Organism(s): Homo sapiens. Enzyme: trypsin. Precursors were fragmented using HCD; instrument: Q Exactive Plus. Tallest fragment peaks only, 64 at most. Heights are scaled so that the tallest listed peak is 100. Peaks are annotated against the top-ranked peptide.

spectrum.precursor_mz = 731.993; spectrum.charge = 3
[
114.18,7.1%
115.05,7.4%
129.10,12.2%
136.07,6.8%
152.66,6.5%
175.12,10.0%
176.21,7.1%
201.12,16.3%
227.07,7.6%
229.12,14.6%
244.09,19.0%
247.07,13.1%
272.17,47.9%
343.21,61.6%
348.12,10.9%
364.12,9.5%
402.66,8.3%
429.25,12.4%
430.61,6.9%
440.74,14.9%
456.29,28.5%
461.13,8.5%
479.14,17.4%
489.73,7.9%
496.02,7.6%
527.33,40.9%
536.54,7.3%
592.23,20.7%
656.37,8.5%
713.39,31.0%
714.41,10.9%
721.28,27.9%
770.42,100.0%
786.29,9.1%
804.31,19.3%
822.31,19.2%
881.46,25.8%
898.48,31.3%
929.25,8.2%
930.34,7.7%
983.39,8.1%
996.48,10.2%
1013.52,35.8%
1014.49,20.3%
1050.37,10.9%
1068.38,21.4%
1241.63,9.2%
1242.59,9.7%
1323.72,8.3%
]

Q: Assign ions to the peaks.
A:
| m/z | ion |
|---|---|
| 175.12 | y_1 |
| 272.17 | y_2 |
| 343.21 | y_3 |
| 456.29 | y_4 |
| 527.33 | y_5 |
| 656.37 | y_6 |
| 713.39 | y_7 |
| 770.42 | y_8 |
| 898.48 | y_9 |
| 1013.52 | y_10 |
| 1241.63 | y_12 |
| 364.12 | b_3 |
| 479.14 | b_4 |
| 592.23 | b_5 |
| 721.28 | b_6 |
| 822.31 | b_7 |
| 1068.38 | b_9 |
| 881.46 | y_9-NH3 |
| 440.74 | y_9-H2O^2 |
| 996.48 | y_10-NH3 |
| 461.13 | b_4-H2O |
| 804.31 | b_7-H2O |
| 1050.37 | b_9-H2O |
| 115.05 | internal-GG |
| 201.12 | internal-DL-CO |
| 229.12 | internal-DL |
| 244.09 | internal-DQ |
| 247.07 | internal-MD |
| 348.12 | internal-TMD |

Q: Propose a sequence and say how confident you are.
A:
#1 M[+15.9949]DTDLETMDLDQGGEALAPR	secure, 99%

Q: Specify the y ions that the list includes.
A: y1, y2, y3, y4, y5, y6, y7, y8, y9, y10 and y12.